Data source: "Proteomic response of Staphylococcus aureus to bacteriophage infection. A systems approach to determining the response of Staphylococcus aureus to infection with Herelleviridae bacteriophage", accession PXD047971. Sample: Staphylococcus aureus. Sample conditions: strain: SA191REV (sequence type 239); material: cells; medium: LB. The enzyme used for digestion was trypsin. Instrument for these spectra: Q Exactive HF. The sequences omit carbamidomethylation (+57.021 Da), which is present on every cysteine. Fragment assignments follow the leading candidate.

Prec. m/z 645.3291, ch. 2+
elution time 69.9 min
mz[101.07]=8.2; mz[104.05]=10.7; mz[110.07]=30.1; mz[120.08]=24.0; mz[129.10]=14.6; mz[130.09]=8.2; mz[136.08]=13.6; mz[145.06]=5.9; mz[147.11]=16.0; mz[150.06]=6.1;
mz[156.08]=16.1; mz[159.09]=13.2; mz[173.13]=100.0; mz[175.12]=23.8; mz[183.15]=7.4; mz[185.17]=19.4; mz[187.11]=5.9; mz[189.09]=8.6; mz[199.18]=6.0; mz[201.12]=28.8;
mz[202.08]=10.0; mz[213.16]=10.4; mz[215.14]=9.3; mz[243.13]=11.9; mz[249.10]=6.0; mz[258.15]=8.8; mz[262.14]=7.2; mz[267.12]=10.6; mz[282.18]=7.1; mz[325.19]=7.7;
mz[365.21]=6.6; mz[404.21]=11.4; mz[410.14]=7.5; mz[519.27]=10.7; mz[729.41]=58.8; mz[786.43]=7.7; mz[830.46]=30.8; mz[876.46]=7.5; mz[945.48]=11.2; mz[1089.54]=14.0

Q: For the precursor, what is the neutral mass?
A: 1288.644 Da; that is (m/z − 1.00728) times 2.

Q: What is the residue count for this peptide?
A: Peptide length = 12 residues.

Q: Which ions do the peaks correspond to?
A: 175.12 = y1; 519.27 = y4; 729.41 = y6; 365.21 = y6++; 830.46 = y7; 945.48 = y8; 1089.54 = y10; 201.12 = b2; 258.15 = b3; 173.13 = a2; 145.06 = int GS; 325.19 = int PIN; 104.05 = imm. M

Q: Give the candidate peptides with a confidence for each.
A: {"SLGSN[Deamidated]TPINMVR": "99%"}

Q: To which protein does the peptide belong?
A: Small ribosomal subunit protein uS5 (rpsE, P66578), residues 127 to 138.

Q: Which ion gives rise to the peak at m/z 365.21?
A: You are looking at y6++ at m/z 365.21, which corresponds to the last 6 residues (PINMVR), charge 2+.

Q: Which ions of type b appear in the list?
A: b2 and b3.